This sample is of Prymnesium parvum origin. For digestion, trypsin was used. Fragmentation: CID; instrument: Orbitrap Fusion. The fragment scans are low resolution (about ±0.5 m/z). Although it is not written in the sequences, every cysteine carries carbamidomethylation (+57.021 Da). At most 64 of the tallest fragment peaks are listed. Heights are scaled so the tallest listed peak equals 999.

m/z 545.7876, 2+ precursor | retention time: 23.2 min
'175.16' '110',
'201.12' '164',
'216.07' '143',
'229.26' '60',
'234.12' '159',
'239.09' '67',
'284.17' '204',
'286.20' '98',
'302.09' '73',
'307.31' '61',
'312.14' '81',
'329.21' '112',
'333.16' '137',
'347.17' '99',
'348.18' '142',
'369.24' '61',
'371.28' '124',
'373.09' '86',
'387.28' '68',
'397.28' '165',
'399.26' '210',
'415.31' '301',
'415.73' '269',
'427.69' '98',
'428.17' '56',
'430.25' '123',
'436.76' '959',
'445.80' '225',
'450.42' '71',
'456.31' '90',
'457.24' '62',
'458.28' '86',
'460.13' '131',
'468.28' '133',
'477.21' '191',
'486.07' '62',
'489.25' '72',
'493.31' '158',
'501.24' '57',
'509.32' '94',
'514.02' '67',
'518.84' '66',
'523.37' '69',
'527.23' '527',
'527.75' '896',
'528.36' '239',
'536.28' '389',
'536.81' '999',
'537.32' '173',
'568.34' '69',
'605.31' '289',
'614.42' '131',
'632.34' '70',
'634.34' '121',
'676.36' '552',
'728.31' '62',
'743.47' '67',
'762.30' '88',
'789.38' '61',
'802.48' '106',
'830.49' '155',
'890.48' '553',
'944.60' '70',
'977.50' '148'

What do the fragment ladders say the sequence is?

Precursor: m/z 545.7876; charge: 2+; neutral mass: 1089.561 Da.

Starting from water plus a proton (19.018), the y series reads from the C-terminus:
y(n) 348.18: +329.16 = a stretch of undetermined residues
y(n) 477.21: +129.03 = E
y(n) 605.31: +128.10 = K/Q
y(n) 676.36: +71.05 = A
y(n) 789.38: +113.02 = L/I
y(n) 890.48: +101.10 = T
y(n) 977.50: +87.02 = S
The last y ion falls 113.07 short of MH+, which corresponds to L/I

b series | from N-terminus | start H+ (1.007):
b2 201.12: +200.11 = a mass that would fit A + E, or L/I + S, or T + V
b3 302.09: +100.97 = T
b4 415.31: +113.22 = L/I
b6 614.42: +199.11 = a mass that would fit A + K/Q
b7 743.47: +129.05 = E
b8 830.49: +87.02 = S
b9 944.60: +114.11 = N
Subtract the last b ion from the whole peptide (MH+, less water): 127.96 = K/Q

matched_peptide = ISTLAQESNK; calculated_mass = 1089.567 Da. Note that the steps do not separate L from I or K from Q.

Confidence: confident
Peak annotations: 201.12 b2+, 284.17 b3-H2O+, 302.09 b3+, 348.18 y3+, 387.28 a4+, 397.28 b4-H2O+, 415.31 b4+, 436.76 y8-H2O++, 445.80 y8++, 458.28 a5+, 468.28 b5-H2O+, 477.21 y4+, 489.25 y9++, 536.81 prec-H2O++, 605.31 y5+, 614.42 b6+, 676.36 y6+, 743.47 b7+, 789.38 y7+, 802.48 a8+, 830.49 b8+, 890.48 y8+, 944.60 b9+, 977.50 y9+